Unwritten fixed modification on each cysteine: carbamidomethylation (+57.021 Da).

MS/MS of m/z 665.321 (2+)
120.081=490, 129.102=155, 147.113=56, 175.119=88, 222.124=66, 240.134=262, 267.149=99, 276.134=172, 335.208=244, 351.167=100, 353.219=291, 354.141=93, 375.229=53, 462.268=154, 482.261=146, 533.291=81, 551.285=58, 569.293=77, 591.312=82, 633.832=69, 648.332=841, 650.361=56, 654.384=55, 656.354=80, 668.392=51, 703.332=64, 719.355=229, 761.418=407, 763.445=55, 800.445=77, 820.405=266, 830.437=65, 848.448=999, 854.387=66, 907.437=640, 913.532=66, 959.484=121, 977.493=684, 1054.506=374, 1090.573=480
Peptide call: AGFFSTGEGTEVK (99%)
Explained intensity: 29% | Bonds covered: 6 of 12 | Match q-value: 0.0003 | Precursor neutral mass: 1328.627 Da | Order not fixed by the main ion series: A1-F3, G7-E8, G9-V12
What each peak is:
imm. F: 120.081
y1-H2O: 129.102
y1: 147.113
b3: 276.134
y5: 533.291
y7: 719.355
y8: 820.405
y9: 907.437
y10: 1054.506

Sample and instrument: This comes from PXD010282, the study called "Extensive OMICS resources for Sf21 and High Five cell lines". The study covers Spodoptera frugiperda and Trichoplusia ni. Recorded for this sample: strain: High Five; material: cells; extract: tryptic peptides, high pH reversed-phase prefractionated; method: MaxQuant Andromeda peak list, HCD FTMS. Digestion protease: trypsin. Charge deconvolution was applied to those fragments whose charge was readable.